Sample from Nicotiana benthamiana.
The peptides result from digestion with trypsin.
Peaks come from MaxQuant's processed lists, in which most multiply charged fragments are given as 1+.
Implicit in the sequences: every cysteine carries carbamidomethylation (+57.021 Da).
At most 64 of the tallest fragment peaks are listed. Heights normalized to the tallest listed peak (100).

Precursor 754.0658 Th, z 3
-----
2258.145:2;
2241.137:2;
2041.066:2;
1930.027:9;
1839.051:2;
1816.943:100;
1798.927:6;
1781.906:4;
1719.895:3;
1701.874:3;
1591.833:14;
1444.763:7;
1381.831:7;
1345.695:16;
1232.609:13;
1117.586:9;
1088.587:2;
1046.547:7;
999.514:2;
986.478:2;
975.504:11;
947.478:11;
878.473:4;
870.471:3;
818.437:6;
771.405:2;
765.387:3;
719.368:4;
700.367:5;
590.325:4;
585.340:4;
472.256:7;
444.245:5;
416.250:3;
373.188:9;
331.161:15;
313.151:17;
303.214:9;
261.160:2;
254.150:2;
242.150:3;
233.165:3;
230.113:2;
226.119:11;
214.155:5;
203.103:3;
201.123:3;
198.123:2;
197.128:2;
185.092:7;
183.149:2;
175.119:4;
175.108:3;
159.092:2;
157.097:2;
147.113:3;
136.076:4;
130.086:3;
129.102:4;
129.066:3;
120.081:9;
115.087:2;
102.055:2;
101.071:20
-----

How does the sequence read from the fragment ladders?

At charge 3+, a precursor m/z of 754.0658 gives a neutral mass of 2259.176 Da.

Start at 19.018 (water plus a proton) and follow the y series from the C-terminus:
y1 175.119: +156.101 = R
y2 303.214: +128.095 = K
y 590.325: +287.111 = a gap, perhaps T + W
y 719.368: +129.043 = E
y 818.437: +99.069 = V
y 947.478: +129.041 = E
y 1046.547: +99.069 = V
y 1117.586: +71.039 = A
y 1232.609: +115.023 = D
y 1345.695: +113.086 = L/I
y 1444.763: +99.068 = V
y 1591.833: +147.070 = F
y 1719.895: +128.062 = Q
y 1816.943: +97.048 = P
y 1930.027: +113.084 = L/I
Interval from the last y ion to the full peptide (MH+): 330.16 = an unresolved gap

From a start of one proton (1.007), the b ions read from the N-terminal end:
b2 203.103: +202.096 = a gap, perhaps A + M, or T + T
b3 331.161: +128.058 = Q
b4 444.245: +113.084 = L/I

That gives [gap 202.096]QLPQFVLDAVEVE[gap 287.111]KR; these steps do not settle the rest. Mass does not tell L from I, so L stands for either.

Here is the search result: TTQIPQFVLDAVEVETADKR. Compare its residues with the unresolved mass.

TT accounts for the 202.096 gap (calc. 202.095).
TAD accounts for the 287.111 gap (calc. 287.112).
Whole peptide: calculated 2259.175 Da, measured 2259.176.

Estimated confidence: near certain
Ions assigned:
m/z 1816.943: y16
m/z 101.071: immonium Q
m/z 313.151: b3-H2O
m/z 1345.695: y12
m/z 331.161: b3
m/z 1591.833: y14
m/z 1232.609: y11
m/z 947.478: y8
m/z 226.119: internal PQ
m/z 120.081: immonium F
m/z 303.214: y2
m/z 1930.027: y17
m/z 373.188: internal PQF
m/z 1117.586: y10
m/z 1444.763: y13
m/z 472.256: y4-NH3
m/z 185.092: b2-H2O
m/z 1046.547: y9
m/z 1798.927: y16-H2O
m/z 818.437: y7
m/z 700.367: internal PQFVLD
m/z 444.245: b4
m/z 214.155: internal QI-CO
m/z 719.368: y6
m/z 585.340: internal PQFVL
m/z 590.325: y5
m/z 175.119: y1
m/z 175.108: a2
m/z 1719.895: y15
m/z 203.103: b2
m/z 242.150: internal QI
m/z 1701.874: y15-H2O
m/z 416.250: a4
m/z 2041.066: y18-NH3
m/z 230.113: internal TQ
m/z 102.055: immonium E
m/z 198.123: internal PQ-CO